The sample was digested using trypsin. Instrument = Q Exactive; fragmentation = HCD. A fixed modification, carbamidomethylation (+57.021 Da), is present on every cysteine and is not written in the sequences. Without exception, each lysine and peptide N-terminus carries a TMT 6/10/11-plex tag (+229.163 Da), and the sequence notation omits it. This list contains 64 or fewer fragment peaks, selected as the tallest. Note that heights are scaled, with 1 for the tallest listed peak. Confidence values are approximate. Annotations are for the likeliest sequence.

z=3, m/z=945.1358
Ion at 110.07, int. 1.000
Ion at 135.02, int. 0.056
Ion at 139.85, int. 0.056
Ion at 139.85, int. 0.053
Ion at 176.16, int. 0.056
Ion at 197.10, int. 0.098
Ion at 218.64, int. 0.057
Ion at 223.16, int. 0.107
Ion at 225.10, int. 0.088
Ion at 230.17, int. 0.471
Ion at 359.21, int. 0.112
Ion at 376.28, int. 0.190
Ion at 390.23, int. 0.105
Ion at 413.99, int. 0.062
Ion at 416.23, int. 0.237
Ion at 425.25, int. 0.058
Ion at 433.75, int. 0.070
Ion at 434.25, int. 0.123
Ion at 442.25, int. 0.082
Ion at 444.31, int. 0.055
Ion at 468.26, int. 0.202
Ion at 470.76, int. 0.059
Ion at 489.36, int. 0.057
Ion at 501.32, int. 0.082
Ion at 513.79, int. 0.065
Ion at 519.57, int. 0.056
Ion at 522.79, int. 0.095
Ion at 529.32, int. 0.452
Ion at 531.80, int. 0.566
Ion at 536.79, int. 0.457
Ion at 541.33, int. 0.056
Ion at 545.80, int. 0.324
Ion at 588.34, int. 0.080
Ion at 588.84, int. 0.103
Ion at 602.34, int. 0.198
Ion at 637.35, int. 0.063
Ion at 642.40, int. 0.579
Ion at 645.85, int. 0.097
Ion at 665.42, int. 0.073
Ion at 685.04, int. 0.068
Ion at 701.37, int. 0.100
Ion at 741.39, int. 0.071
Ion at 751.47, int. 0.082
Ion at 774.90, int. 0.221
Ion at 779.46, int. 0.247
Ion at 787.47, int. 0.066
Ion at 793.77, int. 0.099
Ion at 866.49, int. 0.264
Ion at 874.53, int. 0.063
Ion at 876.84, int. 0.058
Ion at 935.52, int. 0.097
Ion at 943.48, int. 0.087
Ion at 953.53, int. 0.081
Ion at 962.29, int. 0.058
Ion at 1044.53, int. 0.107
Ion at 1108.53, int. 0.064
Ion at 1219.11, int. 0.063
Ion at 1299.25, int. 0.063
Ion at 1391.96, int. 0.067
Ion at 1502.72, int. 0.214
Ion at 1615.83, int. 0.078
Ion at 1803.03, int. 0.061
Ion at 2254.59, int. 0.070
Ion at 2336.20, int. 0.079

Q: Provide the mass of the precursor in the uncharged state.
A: The neutral mass is 2832.386 Da, from (m/z − 1.00728) × 3.

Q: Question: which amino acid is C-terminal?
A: Arginine, i.e. R.

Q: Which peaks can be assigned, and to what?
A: b1 (359.21), b2 (416.23), b3 (529.32), b4 (642.40), b5 (779.46), b5(2+) (390.23), b6 (866.49), b6(2+) (433.75), b7 (953.53), b8(2+) (545.80), b9(2+) (602.34), b10(2+) (645.85), b12(2+) (774.90), y10-64 (1108.53), b7-18 (935.52), b7-18(2+) (468.26), b8-18(2+) (536.79), b11-18(2+) (701.37), b20-18(2+) (1219.11), a3 (501.32), a5 (751.47), int. HS-28 (197.10), int. HS (225.10), imm(H) (110.07), whole tag (230.17)

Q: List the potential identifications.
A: EGLLHSSHISEELTTTTEIM(ox)M(ox)GR
Certainty: 99%

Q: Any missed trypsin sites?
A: No site was missed.